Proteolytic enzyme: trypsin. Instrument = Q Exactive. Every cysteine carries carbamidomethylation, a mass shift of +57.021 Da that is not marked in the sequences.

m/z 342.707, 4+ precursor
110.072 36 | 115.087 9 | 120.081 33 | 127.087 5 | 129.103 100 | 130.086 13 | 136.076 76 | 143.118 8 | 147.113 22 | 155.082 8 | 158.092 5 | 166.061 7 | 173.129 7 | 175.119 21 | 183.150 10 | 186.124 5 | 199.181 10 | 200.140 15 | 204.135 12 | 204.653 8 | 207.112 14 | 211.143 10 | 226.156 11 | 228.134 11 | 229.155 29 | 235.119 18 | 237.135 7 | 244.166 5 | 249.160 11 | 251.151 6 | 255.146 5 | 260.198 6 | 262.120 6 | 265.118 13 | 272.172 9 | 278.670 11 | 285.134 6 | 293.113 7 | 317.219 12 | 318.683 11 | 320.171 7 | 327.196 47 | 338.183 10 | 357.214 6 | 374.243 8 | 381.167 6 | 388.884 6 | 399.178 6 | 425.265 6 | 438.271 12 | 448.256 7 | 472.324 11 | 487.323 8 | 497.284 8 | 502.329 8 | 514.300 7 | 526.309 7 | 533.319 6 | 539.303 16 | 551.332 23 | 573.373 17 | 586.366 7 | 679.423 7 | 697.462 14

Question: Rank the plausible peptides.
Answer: LLYEAVKPHLGK - 99%

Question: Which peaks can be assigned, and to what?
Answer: 129.103 -> y1-H2O, 136.076 -> imm(Y), 110.072 -> imm(H), 551.332 -> y5, 147.113 -> y1, 130.086 -> y1-NH3, 204.135 -> y2, 317.219 -> y3, 199.181 -> a2, 679.423 -> y6, 425.265 -> y8++, 186.124 -> y2-H2O